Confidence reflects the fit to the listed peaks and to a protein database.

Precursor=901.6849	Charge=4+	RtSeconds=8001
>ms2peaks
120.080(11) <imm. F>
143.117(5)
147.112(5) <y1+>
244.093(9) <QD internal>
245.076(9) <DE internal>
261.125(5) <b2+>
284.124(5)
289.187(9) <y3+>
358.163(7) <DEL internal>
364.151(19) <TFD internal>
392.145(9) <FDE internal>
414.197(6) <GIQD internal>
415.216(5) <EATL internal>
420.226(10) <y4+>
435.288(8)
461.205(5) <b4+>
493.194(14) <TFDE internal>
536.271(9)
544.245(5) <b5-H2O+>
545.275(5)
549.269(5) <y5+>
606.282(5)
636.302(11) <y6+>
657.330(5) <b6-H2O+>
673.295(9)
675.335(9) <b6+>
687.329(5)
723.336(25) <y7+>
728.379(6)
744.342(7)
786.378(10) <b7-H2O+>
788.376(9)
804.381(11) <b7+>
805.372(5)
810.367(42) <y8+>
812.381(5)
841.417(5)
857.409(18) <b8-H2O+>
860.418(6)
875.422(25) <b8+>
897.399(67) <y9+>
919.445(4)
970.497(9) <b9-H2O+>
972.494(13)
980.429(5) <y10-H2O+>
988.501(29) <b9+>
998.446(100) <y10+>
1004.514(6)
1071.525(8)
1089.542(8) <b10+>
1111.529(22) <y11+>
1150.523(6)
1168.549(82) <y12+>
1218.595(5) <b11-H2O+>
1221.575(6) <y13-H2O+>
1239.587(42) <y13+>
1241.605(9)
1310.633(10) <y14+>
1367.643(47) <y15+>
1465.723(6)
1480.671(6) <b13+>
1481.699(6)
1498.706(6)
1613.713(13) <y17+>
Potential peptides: {"LM(ox)EATLEAITFDELVGIQDMGAAGLTSSSSEMAAK": "confident, 99%"}
Modifications: oxidation on M2 | Molecular formula: C152H251N37O57S3 | Calculated mass: 3602.7042 Da | Mass error: +1.8 ppm | Backbone bonds with an ion: 23 of 34 | Protein: Phosphoribosylformylglycinamidine synthase subunit PurL (purL, P65900) | Precursor neutral mass: 3602.710 Da

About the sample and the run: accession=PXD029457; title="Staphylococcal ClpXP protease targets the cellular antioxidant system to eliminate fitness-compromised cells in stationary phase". Species of origin: Staphylococcus aureus. Cleaved with trypsin. Acquired on Orbitrap Fusion Lumos.